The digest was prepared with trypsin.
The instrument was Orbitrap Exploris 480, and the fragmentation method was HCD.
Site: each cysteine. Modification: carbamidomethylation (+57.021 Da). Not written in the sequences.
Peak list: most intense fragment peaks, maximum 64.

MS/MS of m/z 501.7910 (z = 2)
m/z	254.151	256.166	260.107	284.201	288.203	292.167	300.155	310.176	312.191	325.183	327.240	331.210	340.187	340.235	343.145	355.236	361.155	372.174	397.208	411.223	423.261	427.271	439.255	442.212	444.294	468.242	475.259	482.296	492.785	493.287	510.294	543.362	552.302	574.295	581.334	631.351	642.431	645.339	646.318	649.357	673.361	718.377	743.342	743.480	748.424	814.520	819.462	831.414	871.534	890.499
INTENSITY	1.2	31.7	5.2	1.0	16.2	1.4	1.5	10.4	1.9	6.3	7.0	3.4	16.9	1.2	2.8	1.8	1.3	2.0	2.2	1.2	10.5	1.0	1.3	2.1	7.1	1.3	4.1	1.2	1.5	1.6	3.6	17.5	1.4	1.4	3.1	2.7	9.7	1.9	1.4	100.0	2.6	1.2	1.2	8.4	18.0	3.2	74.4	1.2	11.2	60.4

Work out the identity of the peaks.
y(3) 331.210; y(4) 444.294; y(5) 543.362; y(6) 642.431; y(7) 743.480; y(8) 814.520; y(9) 871.534; b(3) 260.107; b(4) 361.155; y(4)-NH3 427.271; b(4)-H2O 343.145; b(5)-H2O 442.212; precursor-H2O(2+) 492.785; precursor-H2O(2+)+i 493.287

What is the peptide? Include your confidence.
MGATVVLVGR (confidence 99%)
Likely interfering peptide: IAAVPEIYK [z=2] - b(3) 256.166; y(2) 310.176; b(4) 355.236; y(3) 423.261; y(4) 552.302; b(6) 581.334; y(5) 649.357; y(6) 748.424; y(7) 819.462; y(8) 890.499